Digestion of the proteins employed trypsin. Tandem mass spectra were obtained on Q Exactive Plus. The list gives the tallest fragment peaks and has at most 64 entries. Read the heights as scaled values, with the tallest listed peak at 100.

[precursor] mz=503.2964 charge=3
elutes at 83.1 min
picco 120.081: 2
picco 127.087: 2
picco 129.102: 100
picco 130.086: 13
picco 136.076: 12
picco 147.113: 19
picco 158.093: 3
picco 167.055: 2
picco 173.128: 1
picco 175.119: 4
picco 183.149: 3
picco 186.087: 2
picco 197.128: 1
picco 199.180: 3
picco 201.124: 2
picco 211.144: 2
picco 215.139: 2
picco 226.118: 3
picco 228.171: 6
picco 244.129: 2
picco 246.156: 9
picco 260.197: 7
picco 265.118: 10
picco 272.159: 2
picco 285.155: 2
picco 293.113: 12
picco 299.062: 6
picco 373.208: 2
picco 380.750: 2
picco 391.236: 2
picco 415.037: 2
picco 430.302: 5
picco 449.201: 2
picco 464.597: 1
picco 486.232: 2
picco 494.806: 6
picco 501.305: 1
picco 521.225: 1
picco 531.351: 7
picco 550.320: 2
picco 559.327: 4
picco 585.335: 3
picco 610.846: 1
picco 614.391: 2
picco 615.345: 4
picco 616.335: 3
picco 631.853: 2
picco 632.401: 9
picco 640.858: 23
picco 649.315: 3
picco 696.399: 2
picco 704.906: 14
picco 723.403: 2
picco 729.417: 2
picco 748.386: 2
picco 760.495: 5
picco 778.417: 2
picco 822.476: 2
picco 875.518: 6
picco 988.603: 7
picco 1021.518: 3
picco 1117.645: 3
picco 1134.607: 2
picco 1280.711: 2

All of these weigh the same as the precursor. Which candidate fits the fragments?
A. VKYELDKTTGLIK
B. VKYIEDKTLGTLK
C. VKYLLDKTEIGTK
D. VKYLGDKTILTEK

A

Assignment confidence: 99%
Fragment assignments: y1 = 147.113, y2 = 260.197, y4 = 430.302, y5 = 531.351, y6 = 632.401, y7 = 760.495, y7^2 = 380.750, y8 = 875.518, y9 = 988.603, y9^2 = 494.806, y10 = 1117.645, y10^2 = 559.327, y11 = 1280.711, y11^2 = 640.858, y12^2 = 704.906, b2 = 228.171, b3 = 391.236, b6 = 748.386, y1-H2O = 129.102, y1-NH3 = 130.086, y6-H2O = 614.391, y10-H2O^2 = 550.320, y11-H2O^2 = 631.853, y12-NH3^2 = 696.399, b2-NH3 = 211.144, b5-H2O = 615.345, b5-NH3 = 616.335, DK internal = 244.129, YE-CO internal = 265.118, TGL internal = 272.159, YE internal = 293.113, TTGL internal = 373.208, YELD internal = 521.225, Y immonium = 136.076